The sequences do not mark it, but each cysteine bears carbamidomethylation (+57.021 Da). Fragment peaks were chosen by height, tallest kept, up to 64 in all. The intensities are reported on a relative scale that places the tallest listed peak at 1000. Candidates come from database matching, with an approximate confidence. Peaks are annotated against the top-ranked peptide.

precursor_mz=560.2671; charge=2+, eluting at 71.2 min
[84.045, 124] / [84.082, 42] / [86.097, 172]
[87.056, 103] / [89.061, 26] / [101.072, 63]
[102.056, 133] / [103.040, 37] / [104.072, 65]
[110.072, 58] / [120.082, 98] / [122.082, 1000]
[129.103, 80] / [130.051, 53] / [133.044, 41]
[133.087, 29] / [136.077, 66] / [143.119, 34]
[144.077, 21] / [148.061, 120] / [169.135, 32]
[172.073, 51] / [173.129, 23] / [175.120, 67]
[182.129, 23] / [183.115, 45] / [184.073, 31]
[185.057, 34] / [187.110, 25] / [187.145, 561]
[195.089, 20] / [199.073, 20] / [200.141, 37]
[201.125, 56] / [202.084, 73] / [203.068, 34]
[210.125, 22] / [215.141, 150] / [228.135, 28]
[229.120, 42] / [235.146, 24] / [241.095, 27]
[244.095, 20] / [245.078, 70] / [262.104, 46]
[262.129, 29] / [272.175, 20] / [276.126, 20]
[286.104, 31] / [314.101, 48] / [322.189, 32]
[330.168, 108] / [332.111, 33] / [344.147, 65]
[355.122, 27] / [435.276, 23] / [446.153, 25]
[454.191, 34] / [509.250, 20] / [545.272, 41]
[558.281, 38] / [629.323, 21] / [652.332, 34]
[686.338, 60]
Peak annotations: 148.061 = y1 +E, 262.104 = y2 +N, 215.141 = b2 +TL, 330.168 = b3 +D, 558.281 = b5 +LD, 130.051 = y1-H2O, 244.095 = y2-H2O, 245.078 = y2-NH3, 332.111 = y3-NH3, 446.153 = y4-NH3, 187.145 = a2, 344.147 = DLD internal, 84.045 = Imm-E-H2O, 86.097 = Imm-L/I, 87.056 = Imm-N, 102.056 = Imm-E
Proposed sequence: TLDLDVNSNE
P(correct): 99%
Chemical formula: C45H74N12O21
Explained intensity: 39%
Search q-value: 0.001
Species: Ixodes scapularis
Observed mass: 1118.520 Da

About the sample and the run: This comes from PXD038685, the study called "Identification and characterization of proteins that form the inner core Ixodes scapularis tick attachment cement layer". Organisms in this study: Ixodes scapularis and Oryctolagus cuniculus. Conditions of this sample: extract: urea protein extract, trypsin digest. Proteins were cut into peptides with trypsin. The mass spectrometer used for acquisition was Q Exactive HF.